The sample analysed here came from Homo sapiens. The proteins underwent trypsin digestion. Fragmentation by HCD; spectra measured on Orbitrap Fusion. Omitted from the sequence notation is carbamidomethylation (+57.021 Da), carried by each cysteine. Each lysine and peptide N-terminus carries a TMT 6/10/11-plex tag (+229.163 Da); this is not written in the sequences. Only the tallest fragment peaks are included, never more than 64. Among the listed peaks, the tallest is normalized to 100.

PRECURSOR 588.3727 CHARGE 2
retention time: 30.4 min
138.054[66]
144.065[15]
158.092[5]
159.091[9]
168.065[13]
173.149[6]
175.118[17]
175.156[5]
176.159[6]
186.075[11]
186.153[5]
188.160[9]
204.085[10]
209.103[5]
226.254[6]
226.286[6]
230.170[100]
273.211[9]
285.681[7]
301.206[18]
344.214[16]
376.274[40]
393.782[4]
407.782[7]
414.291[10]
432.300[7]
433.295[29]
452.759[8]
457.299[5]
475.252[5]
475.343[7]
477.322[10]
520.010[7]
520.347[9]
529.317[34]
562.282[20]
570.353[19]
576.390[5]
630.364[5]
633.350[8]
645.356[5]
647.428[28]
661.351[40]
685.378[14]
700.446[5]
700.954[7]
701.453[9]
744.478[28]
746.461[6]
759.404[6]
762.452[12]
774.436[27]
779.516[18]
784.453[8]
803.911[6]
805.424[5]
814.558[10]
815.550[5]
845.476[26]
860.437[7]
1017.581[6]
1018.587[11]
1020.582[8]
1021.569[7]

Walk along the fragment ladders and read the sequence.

Precursor m/z = 588.3727, charge = 2+, neutral mass = 1174.731 Da.

The y series is read from the C-terminus and starts from water plus a proton (19.018):
y1 376.274: +357.256 = K(+229.16)
y2 475.343: +99.069 = V
y4 647.428: +172.085 = maybe A + T; order not shown
y5 762.452: +115.024 = a mass that would fit D
From: last y ion; to: whole peptide (MH+); difference: 413.29 = maybe A + L/I, after taking off the terminal +229.16; order not shown

b series, N-terminal residue first, counted from a proton (1.007):
b1 301.206: +300.199 = A with the terminal +229.16
b2 414.291: +113.085 = L/I
b3 529.317: +115.026 = a mass that would fit D
b4 630.364: +101.047 = T
Whole peptide (MH+, less water) minus the last b ion: 527.36 = a gap, not read here

Joining the ladders at b 630.364 and y 475.343: 71.04 = A

That gives AL<gap 115.026>TAVK; these steps do not settle the rest. Each L may be isoleucine.

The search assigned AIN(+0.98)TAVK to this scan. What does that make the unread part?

115.026: N(+0.98), 115.027 by calculation
Total: 1174.733 Da calculated, 1174.731 Da from the precursor.

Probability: 0.99
Peak annotations: 230.170 [tag ion]; 273.211 [a1]; 301.206 [b1]; 376.274 [y1]; 414.291 [b2]; 475.343 [y2]; 529.317 [b3]; 630.364 [b4]; 647.428 [y4]; 762.452 [y5]